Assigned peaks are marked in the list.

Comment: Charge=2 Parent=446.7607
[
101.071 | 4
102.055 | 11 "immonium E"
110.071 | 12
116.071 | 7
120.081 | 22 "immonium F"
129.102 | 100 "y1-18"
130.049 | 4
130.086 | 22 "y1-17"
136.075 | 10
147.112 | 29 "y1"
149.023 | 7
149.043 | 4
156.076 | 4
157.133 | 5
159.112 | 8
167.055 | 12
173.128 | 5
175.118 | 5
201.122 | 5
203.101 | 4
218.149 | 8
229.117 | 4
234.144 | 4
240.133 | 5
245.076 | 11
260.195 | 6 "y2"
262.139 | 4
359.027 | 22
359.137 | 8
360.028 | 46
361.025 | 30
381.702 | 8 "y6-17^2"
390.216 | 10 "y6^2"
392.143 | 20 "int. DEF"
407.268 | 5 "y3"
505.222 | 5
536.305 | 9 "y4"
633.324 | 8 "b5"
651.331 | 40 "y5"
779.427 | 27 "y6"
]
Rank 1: LKDEFIK, probability 0.99
Theoretical neutral mass: 891.5066 Da
Bonds covered: 6 of 6
Neutral mass: 891.507 Da
Order not shown by the fragments: none

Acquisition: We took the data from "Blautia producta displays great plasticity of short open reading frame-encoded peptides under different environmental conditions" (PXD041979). The biological source of the sample is Blautia producta ATCC 27340 = DSM 2950. Sample details: strain: DSM 2950; genome: CP039126; material: cells; time: exponential phase; medium: YCFA; extract: low-molecular-weight fraction, basic depletion (ACN/TEAB). The peptides come from proteins digested with trypsin. Acquired with HCD fragmentation.